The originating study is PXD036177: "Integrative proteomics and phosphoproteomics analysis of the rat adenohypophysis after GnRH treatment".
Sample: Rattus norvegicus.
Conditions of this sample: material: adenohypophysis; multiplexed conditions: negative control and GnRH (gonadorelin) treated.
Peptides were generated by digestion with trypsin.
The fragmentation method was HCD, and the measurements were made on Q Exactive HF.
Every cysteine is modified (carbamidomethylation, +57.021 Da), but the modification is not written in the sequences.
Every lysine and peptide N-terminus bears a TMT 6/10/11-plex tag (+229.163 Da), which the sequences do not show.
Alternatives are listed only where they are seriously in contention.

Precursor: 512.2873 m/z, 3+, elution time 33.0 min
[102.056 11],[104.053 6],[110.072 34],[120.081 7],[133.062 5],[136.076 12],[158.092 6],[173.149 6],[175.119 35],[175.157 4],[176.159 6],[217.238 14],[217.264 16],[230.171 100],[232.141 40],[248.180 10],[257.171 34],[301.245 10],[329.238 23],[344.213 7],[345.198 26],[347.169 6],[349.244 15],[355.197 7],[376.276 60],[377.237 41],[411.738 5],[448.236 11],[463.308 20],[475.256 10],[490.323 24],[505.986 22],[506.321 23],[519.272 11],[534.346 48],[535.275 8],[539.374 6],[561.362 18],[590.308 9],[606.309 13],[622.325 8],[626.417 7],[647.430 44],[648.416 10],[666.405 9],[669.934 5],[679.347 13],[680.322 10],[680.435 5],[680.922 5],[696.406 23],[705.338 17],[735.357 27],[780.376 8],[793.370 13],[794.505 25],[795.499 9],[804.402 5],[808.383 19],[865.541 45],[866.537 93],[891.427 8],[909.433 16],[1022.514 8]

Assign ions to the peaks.
230.171 → intact tag
376.276 → y1
110.072 → imm(H)
257.171 → y2^2
808.383 → b5
909.433 → b6
679.347 → b4
102.056 → imm(E)
475.256 → b2
622.325 → b3
1022.514 → b7
891.427 → b6-18
120.081 → imm(F)
344.213 → b1
626.417 → y3
104.053 → imm(M)

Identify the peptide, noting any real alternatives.
* NMFGETLHK | 0.99

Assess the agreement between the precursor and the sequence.
Calc. m/z 512.2866, error +1.4 ppm.

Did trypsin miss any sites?
Zero missed sites.

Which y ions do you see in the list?
y1, y2 and y3.

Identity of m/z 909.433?
That peak, m/z 909.433, is b6: the first 6 residues (NMFGET), charge 1+.